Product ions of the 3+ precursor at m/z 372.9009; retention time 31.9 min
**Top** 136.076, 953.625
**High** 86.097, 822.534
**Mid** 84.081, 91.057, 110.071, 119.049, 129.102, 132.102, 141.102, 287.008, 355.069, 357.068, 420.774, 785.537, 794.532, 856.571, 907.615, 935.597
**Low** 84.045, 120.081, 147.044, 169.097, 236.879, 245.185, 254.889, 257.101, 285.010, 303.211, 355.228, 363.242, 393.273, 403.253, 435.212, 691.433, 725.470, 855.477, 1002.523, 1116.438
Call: YPAKRKQLL
Est. probability: 0.99
Other possibilities: none close
Modified residues: none | Chemical formula: C52H89N15O12 | Monoisotopic mass: 1115.6815 Da | Precursor error: -0.6 ppm | Intensity explained: 62% | Bond coverage: 5 of 8 | Taxon: Homo sapiens | Order not shown by the fragments: K4-Q7
Ions assigned: 132.102: y1, 245.185: y2, 785.537: y6, 393.273: y6(2+), 856.571: y7, 953.625: y8, 855.477: b7-NH3, 141.102: PA-CO internal, 169.097: PA internal, 84.045: immonium Q-NH3, 84.081: immonium K-NH3, 86.097: immonium L/I, 136.076: immonium Y

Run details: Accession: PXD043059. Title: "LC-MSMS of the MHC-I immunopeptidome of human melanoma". The analysed material came from Homo sapiens. Experimental condition: extract: MHC class I immunoprecipitated peptides. No protease digestion was performed before the peptides were measured. The peptides were measured on orbitrap.